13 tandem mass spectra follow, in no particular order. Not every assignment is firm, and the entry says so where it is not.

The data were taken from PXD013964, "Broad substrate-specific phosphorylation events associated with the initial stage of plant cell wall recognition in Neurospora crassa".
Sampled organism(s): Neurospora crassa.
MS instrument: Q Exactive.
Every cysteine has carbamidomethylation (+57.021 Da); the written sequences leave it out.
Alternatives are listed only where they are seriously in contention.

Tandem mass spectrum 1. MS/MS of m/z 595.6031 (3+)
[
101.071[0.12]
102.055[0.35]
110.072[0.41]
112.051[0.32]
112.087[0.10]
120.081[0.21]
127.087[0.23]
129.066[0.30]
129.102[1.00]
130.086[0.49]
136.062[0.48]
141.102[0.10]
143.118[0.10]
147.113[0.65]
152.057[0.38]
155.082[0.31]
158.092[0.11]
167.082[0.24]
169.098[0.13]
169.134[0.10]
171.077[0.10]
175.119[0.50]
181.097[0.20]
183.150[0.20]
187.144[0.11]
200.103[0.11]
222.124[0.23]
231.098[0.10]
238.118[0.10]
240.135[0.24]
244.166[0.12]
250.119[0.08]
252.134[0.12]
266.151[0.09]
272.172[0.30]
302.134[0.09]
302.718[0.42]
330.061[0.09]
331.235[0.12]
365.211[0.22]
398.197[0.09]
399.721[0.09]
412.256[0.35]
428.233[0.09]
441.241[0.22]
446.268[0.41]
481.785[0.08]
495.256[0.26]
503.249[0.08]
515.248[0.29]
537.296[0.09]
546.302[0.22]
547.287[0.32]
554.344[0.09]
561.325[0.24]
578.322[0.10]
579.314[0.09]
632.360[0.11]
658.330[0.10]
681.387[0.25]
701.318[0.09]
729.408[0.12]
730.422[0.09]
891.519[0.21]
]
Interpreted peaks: y1 147.113, y3 331.235, y5 561.325, y6 632.360, y7 729.408, y7²⁺ 365.211, b5 515.248, b7 701.318, y1-H2O 129.102, y1-NH3 130.086, y8-H3PO4²⁺ 399.721, b2-H2O 240.135, internal ATE 302.134, imm. E 102.055, y7 M+1 730.422
Leading candidate: KEEGAEGSTS(+79.97)PATEALK
Match confidence: moderate
Alternatives: KEEGAEGS(+79.97)TSPATEALK - very weak; KEEGAEGST(+79.97)SPATEALK - very weak
Positional isomers that this scan does not fully resolve.

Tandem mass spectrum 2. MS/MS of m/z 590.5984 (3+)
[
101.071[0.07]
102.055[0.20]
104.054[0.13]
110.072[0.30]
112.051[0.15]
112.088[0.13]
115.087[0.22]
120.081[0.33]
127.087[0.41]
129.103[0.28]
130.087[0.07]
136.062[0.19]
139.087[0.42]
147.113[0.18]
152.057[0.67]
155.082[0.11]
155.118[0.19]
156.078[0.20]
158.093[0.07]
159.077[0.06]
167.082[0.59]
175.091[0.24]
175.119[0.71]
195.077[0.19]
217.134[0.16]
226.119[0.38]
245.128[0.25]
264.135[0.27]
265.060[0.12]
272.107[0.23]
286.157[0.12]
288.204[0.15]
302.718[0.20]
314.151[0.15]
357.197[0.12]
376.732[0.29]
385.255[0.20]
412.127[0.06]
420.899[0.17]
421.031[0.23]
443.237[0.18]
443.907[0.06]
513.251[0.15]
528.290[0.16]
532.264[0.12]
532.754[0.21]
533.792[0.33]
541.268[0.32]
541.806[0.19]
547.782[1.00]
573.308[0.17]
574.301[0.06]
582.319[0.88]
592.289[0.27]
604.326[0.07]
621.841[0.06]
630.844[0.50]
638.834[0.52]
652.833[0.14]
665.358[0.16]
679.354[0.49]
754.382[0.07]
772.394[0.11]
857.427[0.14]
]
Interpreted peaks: y1 175.119, y2 288.204, y3 385.255, y6²⁺ 376.732, b2 245.128, b3 412.127, y1-NH3 158.093, y10-H3PO4²⁺ 533.792, y11-H3PO4²⁺ 582.319, y12-H3PO4²⁺ 630.844, b3-H3PO4 314.151, a2 217.134, imm. R-NH3 112.088, imm. F 120.081
Leading candidate: FPS(+79.97)PPSSAS(+79.97)PNRPLR
Match confidence: weak
Alternatives: FPS(+79.97)PPS(+79.97)SASPNRPLR - very weak; FPS(+79.97)PPSS(+79.97)ASPNRPLR - very weak
Positional isomers that this scan does not fully resolve.

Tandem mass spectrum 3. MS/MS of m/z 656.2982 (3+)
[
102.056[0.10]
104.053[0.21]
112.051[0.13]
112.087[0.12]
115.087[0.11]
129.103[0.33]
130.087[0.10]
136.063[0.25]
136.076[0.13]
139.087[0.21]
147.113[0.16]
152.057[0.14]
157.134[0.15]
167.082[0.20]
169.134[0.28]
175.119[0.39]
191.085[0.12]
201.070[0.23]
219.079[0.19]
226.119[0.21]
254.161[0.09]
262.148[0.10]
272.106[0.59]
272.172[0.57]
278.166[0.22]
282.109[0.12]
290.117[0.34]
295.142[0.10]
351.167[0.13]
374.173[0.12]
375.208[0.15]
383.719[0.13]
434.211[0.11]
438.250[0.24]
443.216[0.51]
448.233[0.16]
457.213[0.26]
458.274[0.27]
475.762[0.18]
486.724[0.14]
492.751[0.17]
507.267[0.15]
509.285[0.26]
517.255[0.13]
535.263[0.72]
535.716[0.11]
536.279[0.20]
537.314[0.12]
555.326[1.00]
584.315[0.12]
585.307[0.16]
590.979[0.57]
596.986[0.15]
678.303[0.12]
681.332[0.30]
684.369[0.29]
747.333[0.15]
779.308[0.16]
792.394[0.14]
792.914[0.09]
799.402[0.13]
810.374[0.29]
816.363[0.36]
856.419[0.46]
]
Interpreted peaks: nothing assigned
Leading candidate: no confident match

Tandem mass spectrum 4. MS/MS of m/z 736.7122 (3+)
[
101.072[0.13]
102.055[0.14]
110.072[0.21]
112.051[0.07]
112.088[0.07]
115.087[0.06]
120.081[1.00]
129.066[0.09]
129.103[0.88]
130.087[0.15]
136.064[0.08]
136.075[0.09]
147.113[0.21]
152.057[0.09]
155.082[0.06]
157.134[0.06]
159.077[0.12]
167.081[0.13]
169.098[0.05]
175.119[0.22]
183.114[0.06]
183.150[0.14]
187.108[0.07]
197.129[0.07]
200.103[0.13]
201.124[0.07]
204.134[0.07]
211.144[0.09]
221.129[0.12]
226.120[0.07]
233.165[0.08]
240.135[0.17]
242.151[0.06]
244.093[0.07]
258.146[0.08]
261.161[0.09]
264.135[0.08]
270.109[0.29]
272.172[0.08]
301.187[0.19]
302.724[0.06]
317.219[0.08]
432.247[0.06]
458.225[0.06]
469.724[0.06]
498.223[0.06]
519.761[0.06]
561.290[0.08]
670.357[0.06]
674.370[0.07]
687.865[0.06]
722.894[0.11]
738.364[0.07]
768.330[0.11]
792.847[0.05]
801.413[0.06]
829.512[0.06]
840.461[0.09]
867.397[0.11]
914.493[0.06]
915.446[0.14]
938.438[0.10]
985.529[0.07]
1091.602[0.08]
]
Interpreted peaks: nothing assigned
Leading candidate: unidentified

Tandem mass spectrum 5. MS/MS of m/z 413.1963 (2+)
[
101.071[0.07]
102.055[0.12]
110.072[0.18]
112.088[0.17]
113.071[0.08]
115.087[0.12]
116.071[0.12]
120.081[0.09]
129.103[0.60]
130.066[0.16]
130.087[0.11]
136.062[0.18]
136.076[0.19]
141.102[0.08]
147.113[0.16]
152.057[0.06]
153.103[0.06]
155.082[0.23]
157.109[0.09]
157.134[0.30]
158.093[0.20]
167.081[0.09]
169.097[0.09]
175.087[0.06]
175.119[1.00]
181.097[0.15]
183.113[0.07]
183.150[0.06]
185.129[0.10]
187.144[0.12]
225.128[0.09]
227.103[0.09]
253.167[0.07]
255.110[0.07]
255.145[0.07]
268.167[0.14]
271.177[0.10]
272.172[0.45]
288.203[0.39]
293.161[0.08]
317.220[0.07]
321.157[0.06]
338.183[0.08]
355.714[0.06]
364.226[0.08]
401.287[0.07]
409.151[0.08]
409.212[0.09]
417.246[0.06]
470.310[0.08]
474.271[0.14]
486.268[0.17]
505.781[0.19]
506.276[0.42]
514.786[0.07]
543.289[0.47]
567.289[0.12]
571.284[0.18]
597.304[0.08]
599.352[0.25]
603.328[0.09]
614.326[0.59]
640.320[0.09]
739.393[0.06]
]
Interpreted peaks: y1 175.119, y2 288.203, y3 417.246, y4 474.271, b2 185.129, b4 409.151, y1-H2O 157.109, y1-NH3 158.093, y2-NH3 271.177, y5-H3PO4 543.289, y6-H3PO4 614.326, a2 157.134, imm. E 102.055, imm. R-NH3 112.088
Leading candidate: LAS(+79.97)GELR
Match confidence: very strong
Molecular formula: C31H57N10O14P | Calculated mass: 824.3793 Da | Mass error: -1.6 ppm | Matched intensity: 37% | Backbone bonds with an ion: 5 of 6 | Order not shown by the fragments: L1-A2

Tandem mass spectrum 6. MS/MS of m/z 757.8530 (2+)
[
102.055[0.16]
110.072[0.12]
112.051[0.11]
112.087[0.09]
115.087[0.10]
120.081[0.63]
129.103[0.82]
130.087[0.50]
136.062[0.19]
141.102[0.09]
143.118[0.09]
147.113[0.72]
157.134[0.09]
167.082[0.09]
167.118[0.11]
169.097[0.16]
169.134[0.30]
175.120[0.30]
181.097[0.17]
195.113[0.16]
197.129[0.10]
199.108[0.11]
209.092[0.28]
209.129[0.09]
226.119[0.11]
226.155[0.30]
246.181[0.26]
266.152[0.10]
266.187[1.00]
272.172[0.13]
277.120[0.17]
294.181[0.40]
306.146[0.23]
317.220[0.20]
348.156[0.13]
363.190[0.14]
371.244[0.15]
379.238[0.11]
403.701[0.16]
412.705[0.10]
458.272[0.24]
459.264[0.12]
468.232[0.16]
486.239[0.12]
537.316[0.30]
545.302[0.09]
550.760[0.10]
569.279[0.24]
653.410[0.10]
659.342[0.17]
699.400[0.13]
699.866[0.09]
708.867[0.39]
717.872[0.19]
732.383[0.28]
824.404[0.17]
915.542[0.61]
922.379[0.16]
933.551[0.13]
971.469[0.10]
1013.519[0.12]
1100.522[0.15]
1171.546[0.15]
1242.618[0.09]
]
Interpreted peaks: y1 147.113, y2 246.181, y3 317.220, b4 486.239, b8 922.379, y1-H2O 129.103, y1-NH3 130.087, b4-H2O 468.232, b5-H3PO4 569.279, b8-H3PO4 824.404, b8-H3PO4²⁺ 412.705, b9-H3PO4 971.469, b10-H3PO4 1100.522, b10-H3PO4²⁺ 550.760, b11-H3PO4 1171.546, precursor-H3PO4²⁺ 708.867, internal SAF 306.146, internal AFE 348.156, imm. E 102.055, imm. R-NH3 112.087, imm. F 120.081
Leading candidate: RQNST(+79.97)PSAFEAVK
Match confidence: moderate
Alternatives: RQNS(+79.97)TPSAFEAVK - very weak
Positional isomers that this scan does not fully resolve.

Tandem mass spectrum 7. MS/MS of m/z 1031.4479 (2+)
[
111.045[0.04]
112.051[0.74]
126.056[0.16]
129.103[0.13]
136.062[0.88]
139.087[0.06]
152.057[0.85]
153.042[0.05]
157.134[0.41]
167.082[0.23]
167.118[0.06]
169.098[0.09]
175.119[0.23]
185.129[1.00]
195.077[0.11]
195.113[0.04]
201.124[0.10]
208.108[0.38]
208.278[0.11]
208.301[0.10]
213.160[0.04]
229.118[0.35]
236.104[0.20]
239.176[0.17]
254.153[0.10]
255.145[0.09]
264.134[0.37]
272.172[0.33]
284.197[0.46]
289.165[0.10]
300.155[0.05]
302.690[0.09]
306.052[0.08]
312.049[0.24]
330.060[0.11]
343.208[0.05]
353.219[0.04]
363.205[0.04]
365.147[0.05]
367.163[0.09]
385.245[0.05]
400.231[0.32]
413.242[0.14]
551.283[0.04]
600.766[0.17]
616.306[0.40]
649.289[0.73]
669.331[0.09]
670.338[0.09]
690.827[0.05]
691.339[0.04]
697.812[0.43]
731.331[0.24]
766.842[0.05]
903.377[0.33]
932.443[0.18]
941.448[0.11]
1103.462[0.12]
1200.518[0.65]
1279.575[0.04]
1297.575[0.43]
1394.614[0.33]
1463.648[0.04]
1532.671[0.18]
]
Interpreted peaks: nothing assigned
Leading candidate: no peptide assigned

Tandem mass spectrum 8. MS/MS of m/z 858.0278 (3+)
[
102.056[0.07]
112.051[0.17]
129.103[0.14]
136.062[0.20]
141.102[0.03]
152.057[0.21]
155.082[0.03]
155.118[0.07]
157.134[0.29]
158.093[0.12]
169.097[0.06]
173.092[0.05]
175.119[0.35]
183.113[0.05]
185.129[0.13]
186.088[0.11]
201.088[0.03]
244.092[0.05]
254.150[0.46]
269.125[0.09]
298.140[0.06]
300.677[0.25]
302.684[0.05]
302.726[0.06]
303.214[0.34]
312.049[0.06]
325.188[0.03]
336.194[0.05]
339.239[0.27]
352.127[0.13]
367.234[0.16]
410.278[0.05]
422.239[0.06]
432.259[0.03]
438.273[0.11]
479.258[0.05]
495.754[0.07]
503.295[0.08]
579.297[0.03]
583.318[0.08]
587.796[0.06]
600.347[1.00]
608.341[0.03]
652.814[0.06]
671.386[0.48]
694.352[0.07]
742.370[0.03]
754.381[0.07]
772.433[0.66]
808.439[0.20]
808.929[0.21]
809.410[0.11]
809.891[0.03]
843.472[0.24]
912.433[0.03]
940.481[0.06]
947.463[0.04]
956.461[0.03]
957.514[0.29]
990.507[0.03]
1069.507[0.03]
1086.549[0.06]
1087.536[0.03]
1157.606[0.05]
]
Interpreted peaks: y1 175.119, y2 303.214, y3 432.259, y4 503.295, y5 600.347, y5²⁺ 300.677, y6 671.386, y6²⁺ 336.194, y7 772.433, y8 843.472, y8²⁺ 422.239, y9 957.514, y9²⁺ 479.258, y10 1086.549, y11²⁺ 579.297, b2 185.129, b3 352.127, y1-NH3 158.093, y5-NH3 583.318, y9-NH3 940.481, b3-H3PO4 254.150, b4-H3PO4 367.234, b5-H3PO4 438.273, a2 157.134, internal AP-CO 141.102, internal AT-H2O 155.082, internal AP 169.097, internal AT 173.092, internal NA 186.088, internal AE 201.088, internal EN 244.092, internal PAE 298.140, imm. E 102.056, y10 M+1 1087.536
Leading candidate: ALS(+79.97)LAS(+79.97)TKGGSS(+79.97)DAENATAPAEKR
Match confidence: very weak
Alternatives: ALS(+79.97)LAS(+79.97)TKGGS(+79.97)SDAENATAPAEKR - very weak; ALS(+79.97)LAS(+79.97)T(+79.97)KGGSSDAENATAPAEKR - very weak; ALS(+79.97)LAST(+79.97)KGGSS(+79.97)DAENATAPAEKR - very weak
Positional isomers that this scan does not fully resolve.

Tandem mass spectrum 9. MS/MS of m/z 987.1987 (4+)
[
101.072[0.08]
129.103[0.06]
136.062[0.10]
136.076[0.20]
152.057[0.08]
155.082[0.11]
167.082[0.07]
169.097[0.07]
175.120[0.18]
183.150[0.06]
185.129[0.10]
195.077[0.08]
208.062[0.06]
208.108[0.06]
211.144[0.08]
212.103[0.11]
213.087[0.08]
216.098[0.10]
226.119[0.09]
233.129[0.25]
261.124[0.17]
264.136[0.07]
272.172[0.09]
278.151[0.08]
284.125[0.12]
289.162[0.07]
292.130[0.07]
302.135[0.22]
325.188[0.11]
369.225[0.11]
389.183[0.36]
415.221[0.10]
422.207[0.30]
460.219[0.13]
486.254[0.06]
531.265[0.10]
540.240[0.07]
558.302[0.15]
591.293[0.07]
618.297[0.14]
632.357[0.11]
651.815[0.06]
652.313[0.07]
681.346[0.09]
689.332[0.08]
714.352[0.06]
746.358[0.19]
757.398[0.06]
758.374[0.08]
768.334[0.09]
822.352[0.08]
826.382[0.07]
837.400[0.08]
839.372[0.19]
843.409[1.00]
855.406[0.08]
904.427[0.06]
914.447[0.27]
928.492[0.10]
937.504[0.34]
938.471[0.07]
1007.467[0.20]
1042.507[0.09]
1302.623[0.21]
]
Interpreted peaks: nothing assigned
Leading candidate: unidentified

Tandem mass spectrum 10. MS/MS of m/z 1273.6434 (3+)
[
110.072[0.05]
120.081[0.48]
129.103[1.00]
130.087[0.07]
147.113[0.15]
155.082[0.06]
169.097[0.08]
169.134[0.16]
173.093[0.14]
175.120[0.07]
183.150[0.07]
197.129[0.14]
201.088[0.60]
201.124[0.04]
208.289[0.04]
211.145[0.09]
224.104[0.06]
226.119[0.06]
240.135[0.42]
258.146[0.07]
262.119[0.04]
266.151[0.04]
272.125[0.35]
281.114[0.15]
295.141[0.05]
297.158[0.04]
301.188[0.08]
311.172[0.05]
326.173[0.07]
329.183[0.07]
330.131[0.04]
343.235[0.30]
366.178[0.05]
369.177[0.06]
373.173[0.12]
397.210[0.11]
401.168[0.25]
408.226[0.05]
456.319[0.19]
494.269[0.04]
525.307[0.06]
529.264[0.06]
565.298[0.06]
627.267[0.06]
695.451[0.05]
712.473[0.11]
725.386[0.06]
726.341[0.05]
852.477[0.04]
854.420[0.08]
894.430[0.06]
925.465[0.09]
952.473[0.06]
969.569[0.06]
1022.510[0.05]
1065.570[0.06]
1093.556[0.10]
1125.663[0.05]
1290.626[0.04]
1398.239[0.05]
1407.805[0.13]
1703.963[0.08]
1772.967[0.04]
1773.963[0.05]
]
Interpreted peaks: nothing assigned
Leading candidate: no reliable match

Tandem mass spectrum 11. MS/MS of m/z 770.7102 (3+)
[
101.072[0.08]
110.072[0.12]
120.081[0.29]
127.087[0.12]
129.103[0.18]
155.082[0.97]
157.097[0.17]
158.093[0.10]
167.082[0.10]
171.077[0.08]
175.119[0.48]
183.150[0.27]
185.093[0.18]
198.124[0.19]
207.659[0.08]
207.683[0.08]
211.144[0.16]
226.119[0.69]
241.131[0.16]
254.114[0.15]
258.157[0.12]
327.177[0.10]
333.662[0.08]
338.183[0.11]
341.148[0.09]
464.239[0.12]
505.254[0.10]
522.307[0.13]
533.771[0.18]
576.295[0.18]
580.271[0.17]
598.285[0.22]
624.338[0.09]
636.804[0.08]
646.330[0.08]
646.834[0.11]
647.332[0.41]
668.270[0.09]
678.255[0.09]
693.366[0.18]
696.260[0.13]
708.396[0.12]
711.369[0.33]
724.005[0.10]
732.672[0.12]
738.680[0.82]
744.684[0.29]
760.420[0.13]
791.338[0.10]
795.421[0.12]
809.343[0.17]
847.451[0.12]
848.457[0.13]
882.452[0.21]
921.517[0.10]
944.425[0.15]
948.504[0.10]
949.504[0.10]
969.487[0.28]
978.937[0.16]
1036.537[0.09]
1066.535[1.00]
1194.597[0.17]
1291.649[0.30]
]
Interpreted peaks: y1 175.119, y2 338.183, y4 522.307, y6 795.421, y7 882.452, y8 969.487, y9 1066.535, y9²⁺ 533.771, y11 1194.597, y12 1291.649, y12²⁺ 646.330, b7 696.260, b8 809.343, y1-NH3 158.093, b2-H3PO4 167.082, b3-H3PO4 254.114, b4-H3PO4 341.148, b7-H3PO4 598.285, b7-H2O 678.255, b8-H3PO4 711.369, b8-H2O 791.338, b10-H3PO4 921.517, a7 668.270, internal PGA 226.119, y12²⁺ M+1 646.834
Leading candidate: S(+79.97)PSSSGLLPLPGAPSSSWALYR
Match confidence: very weak
Alternatives: SPS(+79.97)SSGLLPLPGAPSSSWALYR - very weak; SPSS(+79.97)SGLLPLPGAPSSSWALYR - very weak; SPSSS(+79.97)GLLPLPGAPSSSWALYR - very weak
Positional isomers that this scan does not fully resolve.

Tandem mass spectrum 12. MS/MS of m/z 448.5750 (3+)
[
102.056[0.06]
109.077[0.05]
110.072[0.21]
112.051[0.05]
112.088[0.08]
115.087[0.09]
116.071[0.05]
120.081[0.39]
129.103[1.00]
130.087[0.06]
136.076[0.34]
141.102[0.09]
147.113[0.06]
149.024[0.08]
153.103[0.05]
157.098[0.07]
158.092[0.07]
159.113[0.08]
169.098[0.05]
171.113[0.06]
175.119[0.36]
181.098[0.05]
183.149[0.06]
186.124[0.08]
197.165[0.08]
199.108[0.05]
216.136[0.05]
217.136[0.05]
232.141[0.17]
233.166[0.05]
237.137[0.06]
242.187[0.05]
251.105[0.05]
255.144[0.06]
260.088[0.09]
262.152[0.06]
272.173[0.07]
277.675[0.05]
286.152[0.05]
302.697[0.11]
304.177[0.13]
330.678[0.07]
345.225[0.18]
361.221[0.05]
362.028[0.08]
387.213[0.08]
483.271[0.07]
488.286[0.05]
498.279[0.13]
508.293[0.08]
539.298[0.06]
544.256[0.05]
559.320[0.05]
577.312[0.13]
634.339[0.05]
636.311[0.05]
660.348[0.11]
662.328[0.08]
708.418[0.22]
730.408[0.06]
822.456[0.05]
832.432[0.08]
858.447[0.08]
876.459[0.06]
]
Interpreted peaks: y1 175.119, y2 232.141, y3 345.225, y4 508.293, b2 242.187, y1-NH3 158.092, y5-H3PO4 577.312, y8-H3PO4 876.459, y10-H3PO4²⁺ 559.320, imm. R-NH3 112.088, imm. Y 136.076
Leading candidate: KLKPTTS(+79.97)YIGR
Match confidence: strong
Alternatives: KLKPTT(+79.97)SYIGR - very weak; KLKPT(+79.97)TSYIGR - very weak
Positional isomers that this scan does not fully resolve.
Molecular formula: C57H99N16O19P | Calculated mass: 1342.7010 Da | Mass error: +1.6 ppm | Matched intensity: 24% | Backbone bonds with an ion: 5 of 10 | Order not shown by the fragments: K1-L2, K3-S7

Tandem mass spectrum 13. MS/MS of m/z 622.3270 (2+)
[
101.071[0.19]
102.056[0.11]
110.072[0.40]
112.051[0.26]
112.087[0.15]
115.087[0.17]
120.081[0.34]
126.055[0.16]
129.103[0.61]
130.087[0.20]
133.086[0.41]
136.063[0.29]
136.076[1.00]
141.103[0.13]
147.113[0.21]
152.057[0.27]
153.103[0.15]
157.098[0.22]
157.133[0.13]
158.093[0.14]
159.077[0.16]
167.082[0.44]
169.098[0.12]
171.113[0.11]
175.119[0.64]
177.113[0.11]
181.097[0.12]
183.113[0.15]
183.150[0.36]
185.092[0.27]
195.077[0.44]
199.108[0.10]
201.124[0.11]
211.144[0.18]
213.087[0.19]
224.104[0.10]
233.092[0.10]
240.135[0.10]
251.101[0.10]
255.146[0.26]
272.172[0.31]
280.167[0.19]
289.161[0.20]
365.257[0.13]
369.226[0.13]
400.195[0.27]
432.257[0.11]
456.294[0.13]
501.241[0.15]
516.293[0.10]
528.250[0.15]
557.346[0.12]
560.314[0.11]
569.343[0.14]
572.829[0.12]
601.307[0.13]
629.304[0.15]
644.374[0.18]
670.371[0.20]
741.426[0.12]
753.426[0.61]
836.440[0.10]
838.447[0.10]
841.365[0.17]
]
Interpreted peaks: y1 175.119, y2 272.172, y5 569.343, y7 753.426, y1-NH3 158.093, y2-NH3 255.146, b2-H3PO4 183.113, b3-H3PO4 280.167, b8-H2O 841.365, imm. R-NH3 112.087
Leading candidate: IS(+79.97)PLPSPSIPR
Match confidence: very strong
Molecular formula: C53H91N14O18P | Calculated mass: 1242.6373 Da | Mass error: +1.7 ppm | Matched intensity: 20% | Backbone bonds with an ion: 4 of 10 | Order not shown by the fragments: I1-L4, P5-S6, P7-I9